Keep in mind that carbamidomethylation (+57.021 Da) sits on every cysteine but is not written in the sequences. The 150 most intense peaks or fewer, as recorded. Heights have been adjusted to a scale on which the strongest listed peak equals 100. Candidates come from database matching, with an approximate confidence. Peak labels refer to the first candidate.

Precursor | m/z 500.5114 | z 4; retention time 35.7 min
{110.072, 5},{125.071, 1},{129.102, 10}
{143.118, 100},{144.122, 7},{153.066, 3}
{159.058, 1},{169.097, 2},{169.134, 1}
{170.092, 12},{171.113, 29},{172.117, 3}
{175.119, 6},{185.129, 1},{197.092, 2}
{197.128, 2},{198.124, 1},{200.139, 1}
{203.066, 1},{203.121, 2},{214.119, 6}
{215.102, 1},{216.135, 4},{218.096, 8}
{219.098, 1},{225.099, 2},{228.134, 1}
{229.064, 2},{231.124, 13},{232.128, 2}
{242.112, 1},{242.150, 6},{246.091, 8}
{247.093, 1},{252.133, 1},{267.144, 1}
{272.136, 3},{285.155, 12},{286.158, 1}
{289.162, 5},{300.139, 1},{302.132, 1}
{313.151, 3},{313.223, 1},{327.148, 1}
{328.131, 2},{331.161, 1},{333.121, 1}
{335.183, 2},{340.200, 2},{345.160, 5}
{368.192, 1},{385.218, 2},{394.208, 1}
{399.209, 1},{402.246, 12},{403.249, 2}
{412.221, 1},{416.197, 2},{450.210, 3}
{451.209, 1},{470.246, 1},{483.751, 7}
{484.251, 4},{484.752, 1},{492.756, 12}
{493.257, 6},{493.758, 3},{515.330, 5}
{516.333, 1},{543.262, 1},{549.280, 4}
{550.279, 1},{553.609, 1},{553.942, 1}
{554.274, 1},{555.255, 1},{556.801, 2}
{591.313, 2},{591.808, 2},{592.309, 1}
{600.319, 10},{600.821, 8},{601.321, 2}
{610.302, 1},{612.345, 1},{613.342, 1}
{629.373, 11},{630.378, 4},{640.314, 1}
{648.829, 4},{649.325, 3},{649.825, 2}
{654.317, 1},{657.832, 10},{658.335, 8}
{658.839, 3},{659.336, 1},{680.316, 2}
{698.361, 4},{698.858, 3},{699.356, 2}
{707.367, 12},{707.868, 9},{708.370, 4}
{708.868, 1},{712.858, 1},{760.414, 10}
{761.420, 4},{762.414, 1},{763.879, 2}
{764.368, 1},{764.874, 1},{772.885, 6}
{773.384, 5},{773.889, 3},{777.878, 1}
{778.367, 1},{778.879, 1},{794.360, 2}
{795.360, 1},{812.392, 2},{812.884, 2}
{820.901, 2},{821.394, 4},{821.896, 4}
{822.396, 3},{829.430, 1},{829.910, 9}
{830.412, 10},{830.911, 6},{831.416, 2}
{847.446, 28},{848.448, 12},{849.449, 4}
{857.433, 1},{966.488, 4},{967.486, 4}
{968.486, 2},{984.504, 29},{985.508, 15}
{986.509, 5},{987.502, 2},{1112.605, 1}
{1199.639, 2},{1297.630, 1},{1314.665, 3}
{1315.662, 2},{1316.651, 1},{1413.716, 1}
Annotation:
- 110.07: immonium H
- 143.12: a2
- 144.12: a2 isotope
- 171.11: b2
- 172.12: b2 isotope
- 175.12: y1
- 185.13: int. LA
- 198.12: int. SK-H2O
- 200.14: int. NI-CO
- 203.07: int. DS
- 214.12: int. VN
- 215.10: int. VD
- 216.14: int. SK
- 218.10: int. NM-CO
- 219.10: int. NM-CO isotope
- 225.10: int. HS
- 228.13: int. NI
- 242.15: b3
- 246.09: int. NM
- 247.09: int. NM isotope
- 272.14: y2-NH3
- 285.16: int. AVN
- 286.16: int. AVN isotope
- 289.16: y2
- 302.13: int. VDS
- 313.15: int. DSK-H2O
- 331.16: int. DSK
- 333.12: int. SMN
- 345.16: int. VNM
- 385.22: y3-NH3
- 402.25: y3
- 403.25: y3 isotope
- 416.20: int. AVNM
- 483.75: y8-H2O++
- 484.25: y8-H2O++ isotope
- 484.75: y8-H2O++ 2nd isotope
- 492.76: y8++
- 493.26: y8++ isotope
- 493.76: y8++ 2nd isotope
- 515.33: y4
- 516.33: y4 isotope
- 553.61: y14+++
- 553.94: y14+++ isotope
- 554.27: y14+++ 2nd isotope
- 556.80: y9++
- 591.31: y10-H2O++
- 600.32: y10++
- 600.82: y10++ isotope
- 601.32: y10++ 2nd isotope
- 612.35: y5-NH3
- 629.37: y5
- 630.38: y5 isotope
- 648.83: y11-H2O++
- 649.33: y11-H2O++ isotope
- 649.83: y11-H2O++ 2nd isotope
- 657.83: y11++
- 658.34: y11++ isotope
- 658.84: y11++ 2nd isotope
- 659.34: y11++ 3rd isotope
- 698.36: y12-H2O++
- 698.86: y12-H2O++ isotope
- 699.36: y12-H2O++ 2nd isotope
- 707.37: y12++
- 707.87: y12++ isotope
- 708.37: y12++ 2nd isotope
- 708.87: y12++ 3rd isotope
- 760.41: y6
- 761.42: y6 isotope
- 763.88: y13-H2O++
- 764.37: y13-NH3++
- 764.87: y13-NH3++ isotope
- 772.89: y13++
- 773.38: y13++ isotope
- 773.89: y13++ 2nd isotope
- 820.90: y14-H2O++
- 821.39: y14-NH3++
- 821.90: y14-NH3++ isotope
- 822.40: y14-NH3++ 2nd isotope
- 829.43: y7-H2O
- 829.91: y14++
- 830.41: y7-NH3
- 831.42: y7-NH3 isotope
- 847.45: y7
- 848.45: y7 isotope
- 849.45: y7 2nd isotope
- 966.49: y8-H2O
- 967.49: y8-NH3
- 968.49: y8-NH3 isotope
- 984.50: y8
- 985.51: y8 isotope
- 986.51: y8 2nd isotope
- 1112.61: y9
- 1199.64: y10
- 1297.63: y11-NH3
- 1314.67: y11
- 1315.66: y11 isotope
- 1413.72: y12
Call: GLAVNMVDSKHSMNILNR, probability 99%
PTMs: none; Molecular formula: C83H143N27O26S2; Backbone bonds with an ion: 16 of 17; Neutral mass: 1998.016 Da

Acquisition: The biological material was derived from Homo sapiens. Protease: trypsin. Which fragmentation method? HCD.